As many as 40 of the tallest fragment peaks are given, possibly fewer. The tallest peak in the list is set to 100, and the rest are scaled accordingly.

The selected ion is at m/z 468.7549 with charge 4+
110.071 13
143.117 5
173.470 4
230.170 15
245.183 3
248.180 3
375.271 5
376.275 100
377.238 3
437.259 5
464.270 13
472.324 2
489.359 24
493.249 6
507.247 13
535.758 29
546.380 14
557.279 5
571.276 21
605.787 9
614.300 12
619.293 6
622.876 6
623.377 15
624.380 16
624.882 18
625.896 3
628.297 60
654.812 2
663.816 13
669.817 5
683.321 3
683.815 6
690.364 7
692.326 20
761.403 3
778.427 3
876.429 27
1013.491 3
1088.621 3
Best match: [+229.1629]-FSPEADHGANAGLK[+229.1629] [99%]
Modifications: a TMT 6/10/11-plex tag on the N-terminus and a TMT 6/10/11-plex tag on K14
Chemical formula: C77[13C]8H132N20[15N]2O25
Calculated mass: 1870.9943 Da
Matched intensity: 76%
Protein match: Peroxidase (CTHT_0054130, G0SBM7)
Location: 137-150
Protein's organism: Chaetomium thermophilum
Observed mass: 1870.990 Da
Peak annotations: 376.275 (y1) | 628.297 (b10²⁺) | 535.758 (b8²⁺) | 876.429 (b6) | 489.359 (y2) | 571.276 (b9²⁺) | 692.326 (b12²⁺) | 230.170 (whole tag) | 546.380 (y3) | 663.816 (b11²⁺) | 464.270 (b2) | 110.071 (immonium H) | 507.247 (b7²⁺) | 690.364 (b4) | 683.815 (b12-NH3²⁺) | 619.293 (b10-H2O²⁺) | 377.238 (b1) | 761.403 (b5) | 1013.491 (b7) | 245.183 (y2²⁺) | 683.321 (b12-H2O²⁺) | 654.812 (b11-H2O²⁺)

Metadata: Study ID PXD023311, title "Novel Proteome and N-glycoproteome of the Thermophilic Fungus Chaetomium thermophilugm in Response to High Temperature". The sample under study is from Thermochaetoides thermophila. Conditions of this sample: strain: CGMCC 3.17990; material: mycelium; medium: CCM medium; time: 3 days growth; temperature: 30, 50 and 55 °C mixed in one TMT set; fraction: 16. Digestion protease: trypsin. Data were collected with HCD fragmentation on Q Exactive Plus.